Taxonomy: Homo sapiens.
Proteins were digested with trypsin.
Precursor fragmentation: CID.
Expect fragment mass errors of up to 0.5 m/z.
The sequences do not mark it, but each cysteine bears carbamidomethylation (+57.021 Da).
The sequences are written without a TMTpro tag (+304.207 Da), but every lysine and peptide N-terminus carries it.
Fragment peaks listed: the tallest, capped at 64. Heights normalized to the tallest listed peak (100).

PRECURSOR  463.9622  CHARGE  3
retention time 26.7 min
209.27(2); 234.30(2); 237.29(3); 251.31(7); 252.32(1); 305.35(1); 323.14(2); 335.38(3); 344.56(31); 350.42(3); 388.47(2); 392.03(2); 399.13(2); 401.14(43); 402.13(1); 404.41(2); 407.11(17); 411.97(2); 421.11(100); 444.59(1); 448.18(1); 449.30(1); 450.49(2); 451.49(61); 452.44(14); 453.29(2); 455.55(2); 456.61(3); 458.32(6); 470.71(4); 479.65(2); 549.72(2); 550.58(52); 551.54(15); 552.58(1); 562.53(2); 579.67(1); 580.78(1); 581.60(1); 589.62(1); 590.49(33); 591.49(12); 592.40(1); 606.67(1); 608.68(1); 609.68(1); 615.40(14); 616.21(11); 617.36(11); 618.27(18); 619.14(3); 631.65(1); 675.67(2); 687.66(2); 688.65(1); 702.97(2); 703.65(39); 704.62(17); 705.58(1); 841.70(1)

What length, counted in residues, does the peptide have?
Peptide length = 7 residues.

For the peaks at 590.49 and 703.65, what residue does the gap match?
Taking the difference yields 113.16, in agreement with leucine or isoleucine (L/I), residue mass 113.08.

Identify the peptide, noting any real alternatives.
VGEIHVK (near certain, 98%)

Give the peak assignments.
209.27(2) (n/a); 234.30(2) (n/a); 237.29(3) (n/a); 251.31(7) (n/a); 252.32(1) (n/a); 305.35(1) (n/a); 323.14(2) (n/a); 335.38(3) (n/a); 344.56(31) (y3++); 350.42(3) (n/a); 388.47(2) (n/a); 392.03(2) (n/a); 399.13(2) (n/a); 401.14(43) (y4++); 402.13(1) (n/a); 404.41(2) (b1); 407.11(17) (n/a); 411.97(2) (b5-H2O++); 421.11(100) (b5++); 444.59(1) (n/a); 448.18(1) (n/a); 449.30(1) (n/a); 450.49(2) (n/a); 451.49(61) (y1); 452.44(14) (y1 iso1); 453.29(2) (n/a); 455.55(2) (n/a); 456.61(3) (y5-H2O++); 458.32(6) (precursor-H2O+++); 470.71(4) (b6++); 479.65(2) (n/a); 549.72(2) (n/a); 550.58(52) (y2); 551.54(15) (y2 iso1); 552.58(1) (n/a); 562.53(2) (n/a); 579.67(1) (n/a); 580.78(1) (n/a); 581.60(1) (n/a); 589.62(1) (n/a); 590.49(33) (b3); 591.49(12) (b3 iso1); 592.40(1) (n/a); 606.67(1) (n/a); 608.68(1) (n/a); 609.68(1) (n/a); 615.40(14) (n/a); 616.21(11) (n/a); 617.36(11) (n/a); 618.27(18) (n/a); 619.14(3) (n/a); 631.65(1) (n/a); 675.67(2) (n/a); 687.66(2) (y3); 688.65(1) (y3 iso1); 702.97(2) (n/a); 703.65(39) (b4); 704.62(17) (b4 iso1); 705.58(1) (n/a); 841.70(1) (n/a)

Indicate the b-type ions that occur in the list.
b1, b3, b4, b5 and b6.

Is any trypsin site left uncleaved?
The peptide contains none.

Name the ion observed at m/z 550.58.
Ion: y2. m/z: 550.58. Corresponds to the last 2 residues (VK), charge 1+.